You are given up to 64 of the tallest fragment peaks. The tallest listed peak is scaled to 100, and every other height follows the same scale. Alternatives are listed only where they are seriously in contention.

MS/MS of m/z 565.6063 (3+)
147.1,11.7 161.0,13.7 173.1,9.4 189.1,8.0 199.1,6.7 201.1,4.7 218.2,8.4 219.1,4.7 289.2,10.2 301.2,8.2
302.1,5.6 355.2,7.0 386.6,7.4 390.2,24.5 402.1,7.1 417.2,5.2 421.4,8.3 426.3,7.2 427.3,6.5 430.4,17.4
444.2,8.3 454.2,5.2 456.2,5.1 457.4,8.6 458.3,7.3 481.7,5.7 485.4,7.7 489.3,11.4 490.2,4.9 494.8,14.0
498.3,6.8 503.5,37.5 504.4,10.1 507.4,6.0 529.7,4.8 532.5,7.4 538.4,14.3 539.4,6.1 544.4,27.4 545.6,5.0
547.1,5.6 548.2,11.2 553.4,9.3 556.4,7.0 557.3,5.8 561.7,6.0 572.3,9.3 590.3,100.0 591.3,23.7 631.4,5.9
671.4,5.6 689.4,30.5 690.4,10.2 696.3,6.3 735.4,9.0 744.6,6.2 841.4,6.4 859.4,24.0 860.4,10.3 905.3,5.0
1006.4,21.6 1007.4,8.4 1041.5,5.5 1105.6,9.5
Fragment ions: y1 at 147.1; y2 at 218.2; y3 at 289.2; y4 at 390.2; y6 at 590.3; y7 at 689.4; b2 at 189.1; b4 at 489.3; b8 at 859.4; b8(2+) at 430.4; b9 at 1006.4; y2-17 at 201.1; y5-18 at 485.4; y7-18 at 671.4; b5-18 at 572.3; b8-18 at 841.4; b8-18(2+) at 421.4; b9-18(2+) at 494.8; y5 or b9(2+) at 503.5; b10-18(2+) or y11-18(2+) at 544.4; b10(2+) or y11(2+) at 553.4; y11 or b10 at 1105.6; b4 iso1 at 490.2; y6 iso1 at 591.3; y7 iso1 at 690.4; b8 iso1 at 860.4; b9 iso1 at 1007.4
Best match: TSYHTPGDM(ox)VSITAAK
Certainty: 0.99
Runners-up: none found
Modifications: oxidation on M9
Mass error: -0.6 ppm
From protein: Nebulin (NEB, P20929)
Organism: Homo sapiens

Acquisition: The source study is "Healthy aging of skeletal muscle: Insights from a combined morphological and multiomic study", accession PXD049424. The sample is from Homo sapiens. Experimental condition: material: skeletal muscle biopsy; clinical group: healthy (no neuromuscular disorder); extract: whole tissue protein lysate, tryptic digest. Peptides were produced with trypsin as the protease. Instrument: Orbitrap Fusion Lumos; fragmentation: HCD. Fragments were measured at unit resolution, so match them within 0.5 m/z.